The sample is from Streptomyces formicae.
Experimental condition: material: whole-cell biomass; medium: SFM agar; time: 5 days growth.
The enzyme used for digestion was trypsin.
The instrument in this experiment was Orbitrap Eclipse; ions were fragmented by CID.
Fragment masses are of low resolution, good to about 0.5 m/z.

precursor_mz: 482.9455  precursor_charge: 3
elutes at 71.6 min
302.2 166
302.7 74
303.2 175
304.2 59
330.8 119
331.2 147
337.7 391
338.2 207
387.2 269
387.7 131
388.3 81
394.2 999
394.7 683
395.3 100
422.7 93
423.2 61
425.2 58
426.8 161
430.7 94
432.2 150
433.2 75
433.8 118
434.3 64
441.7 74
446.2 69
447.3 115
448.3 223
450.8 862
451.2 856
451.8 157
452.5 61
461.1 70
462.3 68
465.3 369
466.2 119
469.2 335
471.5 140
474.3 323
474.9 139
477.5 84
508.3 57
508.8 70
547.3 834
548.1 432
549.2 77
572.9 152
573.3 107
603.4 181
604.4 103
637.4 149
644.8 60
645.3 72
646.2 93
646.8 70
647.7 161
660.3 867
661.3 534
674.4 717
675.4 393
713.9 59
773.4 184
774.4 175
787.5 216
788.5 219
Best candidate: (+304.21)-LNAAILDEGAR [very high, 99%]
Mods: a TMTpro tag on the N-terminus | Formula: C56[13C]7H108N16[15N]2O20 | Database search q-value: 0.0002 | Neutral mass: 1445.815 Da | Order taken from the database: L1-A3, G9-R11
Fragment annotation: y3 303.2 | y6²⁺ 330.8 | y7²⁺ 387.2 | b5²⁺ 394.2 | y8²⁺ 422.7 | y4 432.2 | b6²⁺ 450.8 | b7²⁺ 508.3 | y5 547.3 | b8²⁺ 572.9 | b3 603.4 | y6 660.3 | b4 674.4 | b4 13C 675.4 | y7 773.4 | b5 787.5